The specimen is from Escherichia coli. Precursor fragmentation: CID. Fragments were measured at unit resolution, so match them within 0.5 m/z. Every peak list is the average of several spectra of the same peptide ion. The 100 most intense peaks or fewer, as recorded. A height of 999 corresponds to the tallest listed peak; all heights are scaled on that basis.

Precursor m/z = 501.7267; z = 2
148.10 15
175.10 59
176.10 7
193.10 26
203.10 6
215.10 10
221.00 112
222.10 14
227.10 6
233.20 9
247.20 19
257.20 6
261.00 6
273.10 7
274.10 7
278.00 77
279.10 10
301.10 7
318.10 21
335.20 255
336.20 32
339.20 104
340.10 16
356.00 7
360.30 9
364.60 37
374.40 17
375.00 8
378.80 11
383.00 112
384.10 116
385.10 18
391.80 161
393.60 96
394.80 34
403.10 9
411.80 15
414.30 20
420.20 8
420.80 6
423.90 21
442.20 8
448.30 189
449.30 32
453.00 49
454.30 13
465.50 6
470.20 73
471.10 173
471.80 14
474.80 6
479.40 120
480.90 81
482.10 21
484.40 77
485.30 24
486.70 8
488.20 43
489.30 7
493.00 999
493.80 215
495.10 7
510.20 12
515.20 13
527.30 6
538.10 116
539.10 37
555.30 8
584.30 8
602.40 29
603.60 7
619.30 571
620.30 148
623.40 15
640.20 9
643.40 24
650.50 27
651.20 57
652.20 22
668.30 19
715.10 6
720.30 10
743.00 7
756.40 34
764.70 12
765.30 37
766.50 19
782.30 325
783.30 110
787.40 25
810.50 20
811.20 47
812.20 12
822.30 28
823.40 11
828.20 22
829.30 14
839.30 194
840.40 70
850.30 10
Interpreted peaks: 175.10: y1+ | 193.10: a2+ | 221.00: b2+ | 318.10: y2-NH3+ | 335.20: y2+ | 384.10: b3+ | 385.10: b3+ isotope | 391.80: y6++ | 448.30: y3+ | 449.30: y3+ isotope | 470.20: a4+ | 488.20: y4-NH3+ | 489.30: y4-NH3+ isotope | 493.00: parent-H2O++ | 538.10: b5-NH3+ | 539.10: b5-NH3+ isotope | 619.30: y5+ | 620.30: y5+ isotope | 651.20: b6-NH3+ | 652.20: b6-NH3+ isotope | 765.30: y6-NH3+ | 782.30: y6+ | 783.30: y6+ isotope | 811.20: b7-NH3+ | 812.20: b7-NH3+ isotope | 822.30: y7-NH3+ | 823.40: y7-NH3+ isotope | 828.20: b7+ | 829.30: b7+ isotope | 839.30: y7+ | 840.40: y7+ isotope
Possible identities:
#1 YGYNGLC[Carbamidomethyl]R (prob. 0.99)
Formula: C43H63N13O13S
Theoretical neutral mass: 1001.4389 Da
From protein: DNA adenine methylase (dam, P0AEE8)
Residues: 117-124
Residues the ladder does not order: N4-G5